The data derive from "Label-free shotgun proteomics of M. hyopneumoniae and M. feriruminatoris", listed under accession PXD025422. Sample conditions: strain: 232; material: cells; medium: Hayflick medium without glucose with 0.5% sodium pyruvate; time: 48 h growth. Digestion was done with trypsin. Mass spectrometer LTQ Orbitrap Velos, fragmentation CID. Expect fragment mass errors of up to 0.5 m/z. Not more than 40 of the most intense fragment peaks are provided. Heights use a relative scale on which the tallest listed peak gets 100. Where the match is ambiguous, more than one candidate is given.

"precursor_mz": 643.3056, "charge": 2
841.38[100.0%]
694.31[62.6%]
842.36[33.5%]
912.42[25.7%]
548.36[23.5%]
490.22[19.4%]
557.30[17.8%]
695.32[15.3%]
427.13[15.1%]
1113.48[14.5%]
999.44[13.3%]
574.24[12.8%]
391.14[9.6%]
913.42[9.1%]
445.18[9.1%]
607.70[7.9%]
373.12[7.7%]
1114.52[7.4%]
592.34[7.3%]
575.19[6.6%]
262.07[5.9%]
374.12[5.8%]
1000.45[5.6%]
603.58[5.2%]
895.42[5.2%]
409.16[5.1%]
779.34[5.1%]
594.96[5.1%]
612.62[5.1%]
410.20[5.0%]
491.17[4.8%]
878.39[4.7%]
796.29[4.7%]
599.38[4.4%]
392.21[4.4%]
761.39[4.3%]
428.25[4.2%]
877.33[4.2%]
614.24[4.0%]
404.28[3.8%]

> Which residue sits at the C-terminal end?
K (lysine).

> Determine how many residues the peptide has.
12 residues.

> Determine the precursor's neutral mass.
Mass (neutral) 1284.597 Da, computed as (m/z − 1.00728) × 2.

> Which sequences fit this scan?
ATNSAFGFVEDK
Confidence: firm

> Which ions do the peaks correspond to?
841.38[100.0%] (y7)
694.31[62.6%] (y6)
842.36[33.5%] (y7 isotope)
912.42[25.7%] (y8)
548.36[23.5%] (y10-H2O 2+)
490.22[19.4%] (y4)
557.30[17.8%] (y10 2+)
695.32[15.3%] (y6 isotope)
427.13[15.1%] (b5-H2O)
1113.48[14.5%] (y10)
999.44[13.3%] (y9)
574.24[12.8%] (b6-H2O)
391.14[9.6%] (y3)
913.42[9.1%] (y8 isotope)
445.18[9.1%] (b5)
607.70[7.9%] (y11 2+)
373.12[7.7%] (y3-H2O)
1114.52[7.4%] (y10 isotope)
592.34[7.3%] (b6)
575.19[6.6%] (unassigned)
262.07[5.9%] (y2)
374.12[5.8%] (unassigned)
1000.45[5.6%] (y9 isotope)
603.58[5.2%] (unassigned)
895.42[5.2%] (unassigned)
409.16[5.1%] (unassigned)
779.34[5.1%] (b8-NH3)
594.96[5.1%] (unassigned)
612.62[5.1%] (unassigned)
410.20[5.0%] (unassigned)
491.17[4.8%] (y4 isotope)
878.39[4.7%] (b9-NH3)
796.29[4.7%] (b8)
599.38[4.4%] (unassigned)
392.21[4.4%] (unassigned)
761.39[4.3%] (unassigned)
428.25[4.2%] (unassigned)
877.33[4.2%] (b9-H2O)
614.24[4.0%] (unassigned)
404.28[3.8%] (unassigned)

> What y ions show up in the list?
y2, y3, y4, y6, y7, y8, y9, y10 and y11.

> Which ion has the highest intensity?
At m/z 841.38 the ion is y7, which denotes the last 7 residues (FGFVEDK), charge 1+.